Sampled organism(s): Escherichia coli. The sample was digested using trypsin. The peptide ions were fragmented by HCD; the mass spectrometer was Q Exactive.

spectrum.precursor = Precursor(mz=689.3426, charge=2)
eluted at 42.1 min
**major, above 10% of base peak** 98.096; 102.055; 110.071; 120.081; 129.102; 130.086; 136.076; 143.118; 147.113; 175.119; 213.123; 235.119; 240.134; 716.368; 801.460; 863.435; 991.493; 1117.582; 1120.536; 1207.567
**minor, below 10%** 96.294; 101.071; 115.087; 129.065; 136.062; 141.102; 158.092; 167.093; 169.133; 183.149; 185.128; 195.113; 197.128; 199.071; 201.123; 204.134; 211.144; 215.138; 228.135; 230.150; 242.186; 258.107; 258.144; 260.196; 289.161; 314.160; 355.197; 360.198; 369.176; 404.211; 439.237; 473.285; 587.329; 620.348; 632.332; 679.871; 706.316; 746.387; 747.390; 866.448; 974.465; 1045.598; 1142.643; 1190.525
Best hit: [+57.0215]-LSEQFENLANR
Estimated confidence: very likely
Mods: carbamidomethylation on the N-terminus; Precursor error: +1.6 ppm; Backbone bonds with an ion: 10 of 10; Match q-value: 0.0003; Neutral mass: 1376.671 Da; Residues whose order the peaks leave open: none
Peaks accounted for: imm. Q 101.071, imm. E 102.055, imm. F 120.081, a1 143.118, y1-NH3 158.092, y1 175.119, int(LA) 185.128, int(NL) 228.135, a2 230.150, b2-H2O 240.134, int(EQ) 258.107, b2 258.144, y2 289.161, y3 360.198, b3-H2O 369.176, y4 473.285, y5 587.329, y6 716.368, y7 863.435, y8-NH3 974.465, y8 991.493, y9 1120.536, y10 1207.567